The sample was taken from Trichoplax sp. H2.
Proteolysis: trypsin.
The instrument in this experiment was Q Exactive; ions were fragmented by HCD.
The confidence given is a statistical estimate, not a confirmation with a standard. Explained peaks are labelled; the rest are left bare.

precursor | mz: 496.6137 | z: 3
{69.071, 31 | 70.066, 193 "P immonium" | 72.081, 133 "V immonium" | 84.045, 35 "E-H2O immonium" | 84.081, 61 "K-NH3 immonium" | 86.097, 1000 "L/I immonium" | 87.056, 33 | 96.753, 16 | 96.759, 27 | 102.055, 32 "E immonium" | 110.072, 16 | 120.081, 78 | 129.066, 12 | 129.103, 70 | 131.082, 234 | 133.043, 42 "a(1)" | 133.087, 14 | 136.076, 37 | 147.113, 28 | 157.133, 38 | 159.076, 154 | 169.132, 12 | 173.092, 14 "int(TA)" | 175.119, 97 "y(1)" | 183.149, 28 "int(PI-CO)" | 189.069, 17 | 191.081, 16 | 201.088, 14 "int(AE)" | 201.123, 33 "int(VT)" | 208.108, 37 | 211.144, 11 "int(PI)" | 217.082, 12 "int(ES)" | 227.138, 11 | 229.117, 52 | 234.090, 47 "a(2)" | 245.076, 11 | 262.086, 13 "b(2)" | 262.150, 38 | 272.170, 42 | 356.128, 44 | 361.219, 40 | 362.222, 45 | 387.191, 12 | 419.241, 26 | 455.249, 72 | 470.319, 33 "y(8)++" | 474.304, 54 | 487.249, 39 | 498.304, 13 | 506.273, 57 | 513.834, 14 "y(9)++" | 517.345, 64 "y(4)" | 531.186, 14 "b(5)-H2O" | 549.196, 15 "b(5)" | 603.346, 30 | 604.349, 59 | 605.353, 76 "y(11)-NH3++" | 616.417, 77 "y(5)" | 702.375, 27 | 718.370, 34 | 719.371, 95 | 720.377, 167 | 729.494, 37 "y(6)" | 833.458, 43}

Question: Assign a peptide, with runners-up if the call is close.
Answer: C[Carbamidomethyl]TAESPIIVTIKR [99%]
Probable co-eluting peptide: SAIDEIVSR, charge 2, m/z 495.27; its peaks: 159.076 (b(2)), 262.150 (y(2)), 361.219 (y(3)), 474.304 (y(4)), 603.346 (y(5)), 718.370 (y(6))